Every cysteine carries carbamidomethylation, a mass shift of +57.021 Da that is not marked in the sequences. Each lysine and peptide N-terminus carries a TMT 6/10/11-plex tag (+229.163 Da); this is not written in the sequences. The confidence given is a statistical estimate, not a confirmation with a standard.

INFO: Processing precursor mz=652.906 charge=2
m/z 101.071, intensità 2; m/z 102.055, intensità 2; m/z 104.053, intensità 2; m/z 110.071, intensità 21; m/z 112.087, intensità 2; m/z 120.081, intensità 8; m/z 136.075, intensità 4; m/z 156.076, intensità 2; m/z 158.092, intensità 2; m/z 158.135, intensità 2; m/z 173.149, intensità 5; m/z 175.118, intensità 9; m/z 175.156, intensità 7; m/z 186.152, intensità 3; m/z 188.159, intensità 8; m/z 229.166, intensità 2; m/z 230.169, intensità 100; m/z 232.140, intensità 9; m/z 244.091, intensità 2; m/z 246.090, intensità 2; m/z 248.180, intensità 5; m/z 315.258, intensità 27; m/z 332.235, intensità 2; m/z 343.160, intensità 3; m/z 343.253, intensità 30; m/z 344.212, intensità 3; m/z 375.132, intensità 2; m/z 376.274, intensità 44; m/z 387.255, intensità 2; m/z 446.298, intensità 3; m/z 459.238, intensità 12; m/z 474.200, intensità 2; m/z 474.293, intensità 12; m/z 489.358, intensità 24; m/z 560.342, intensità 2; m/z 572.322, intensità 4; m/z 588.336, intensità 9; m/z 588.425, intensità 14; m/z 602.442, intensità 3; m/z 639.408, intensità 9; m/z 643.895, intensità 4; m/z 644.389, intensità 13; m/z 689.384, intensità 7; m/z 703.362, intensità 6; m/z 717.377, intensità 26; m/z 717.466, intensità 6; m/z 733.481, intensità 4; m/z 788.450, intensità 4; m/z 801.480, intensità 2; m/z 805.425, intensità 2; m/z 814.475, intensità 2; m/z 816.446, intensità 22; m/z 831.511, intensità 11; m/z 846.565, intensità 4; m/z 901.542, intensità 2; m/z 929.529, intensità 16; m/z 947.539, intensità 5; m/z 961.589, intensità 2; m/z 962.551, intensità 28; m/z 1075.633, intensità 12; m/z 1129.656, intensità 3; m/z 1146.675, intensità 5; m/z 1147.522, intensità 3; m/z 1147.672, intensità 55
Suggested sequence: NIMDIIK [0.90]
Elemental formula: C53[13C]8H107N11[15N]2O15S
Calculated monoisotopic mass: 1303.7939 Da
Backbone bonds with an ion: 5 of 6
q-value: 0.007
Stretches of unproven order: I2-M3
Peak labels: 104.053: immonium M, 230.169: intact tag, 344.212: b1, 376.274: y1, 489.358: y2, 560.342: a3, 588.336: b3, 602.442: y3, 643.895: parent-H2O++, 644.389: parent-NH3++, 703.362: b4, 717.466: y4, 788.450: a5, 816.446: b5, 929.529: b6, 961.589: y6

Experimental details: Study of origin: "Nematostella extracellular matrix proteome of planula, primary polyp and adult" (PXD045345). Sample organism: Nematostella vectensis. enzyme=trypsin. The mass spectrometer was Q Exactive.